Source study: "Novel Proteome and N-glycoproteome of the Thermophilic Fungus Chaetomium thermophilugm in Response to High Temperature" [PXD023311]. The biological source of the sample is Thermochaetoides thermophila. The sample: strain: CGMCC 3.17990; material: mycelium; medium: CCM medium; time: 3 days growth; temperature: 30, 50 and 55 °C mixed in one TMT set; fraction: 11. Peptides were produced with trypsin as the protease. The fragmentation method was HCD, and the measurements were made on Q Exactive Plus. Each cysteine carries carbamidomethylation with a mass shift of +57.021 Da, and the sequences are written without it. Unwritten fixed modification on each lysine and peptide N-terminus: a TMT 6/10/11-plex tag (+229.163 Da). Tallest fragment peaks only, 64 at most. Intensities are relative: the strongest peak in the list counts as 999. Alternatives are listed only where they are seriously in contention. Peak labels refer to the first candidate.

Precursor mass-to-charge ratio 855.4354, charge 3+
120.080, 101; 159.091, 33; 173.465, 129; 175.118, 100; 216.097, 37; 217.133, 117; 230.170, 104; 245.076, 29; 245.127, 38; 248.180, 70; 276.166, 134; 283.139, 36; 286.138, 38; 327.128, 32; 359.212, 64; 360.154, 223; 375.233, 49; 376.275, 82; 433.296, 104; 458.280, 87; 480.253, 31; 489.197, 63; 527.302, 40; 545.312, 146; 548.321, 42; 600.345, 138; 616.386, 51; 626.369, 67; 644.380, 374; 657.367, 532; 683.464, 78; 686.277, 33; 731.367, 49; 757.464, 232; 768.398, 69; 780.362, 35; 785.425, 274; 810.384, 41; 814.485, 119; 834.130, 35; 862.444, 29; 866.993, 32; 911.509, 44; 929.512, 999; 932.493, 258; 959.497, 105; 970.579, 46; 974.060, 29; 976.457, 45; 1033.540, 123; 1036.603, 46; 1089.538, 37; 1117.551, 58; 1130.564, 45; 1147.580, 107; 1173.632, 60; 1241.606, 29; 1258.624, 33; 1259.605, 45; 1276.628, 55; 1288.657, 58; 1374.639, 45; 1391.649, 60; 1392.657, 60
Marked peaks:
ion	m/z
immonium F	120.080
y1	175.118
int NT	216.097
int PF-CO	217.133
tag ion	230.170
int DE	245.076
int PF	245.127
y2	276.166
int QGP	283.139
int LGD	286.138
b1	359.212
int DPF	360.154
y3	375.233
b2	458.280
int PFDE	489.197
b3-H2O	527.302
b3	545.312
y5	600.345
a4	616.386
b4-H2O	626.369
b4	644.380
y6	657.367
b5	757.464
y7-NH3	768.398
y7	785.425
b6	814.485
b7-H2O	911.509
b7	929.512
y8	932.493
y9	1033.540
y10-NH3	1130.564
y10	1147.580
b9	1173.632
y11-H2O	1258.624
y11-NH3	1259.605
y11	1276.628
b10	1288.657
y12	1391.649
y12 iso1	1392.657
ID: EVSVLGDPFDENTFQGPQVTR
Match confidence: 90%
Matched intensity: 80%; Backbone bonds with an ion: 18 of 20; Protein: aldehyde dehydrogenase (NAD(+)) (CTHT_0024230, G0S5B6); Precursor neutral mass: 2563.284 Da; Residues whose order the peaks leave open: P8-F9, P17-Q18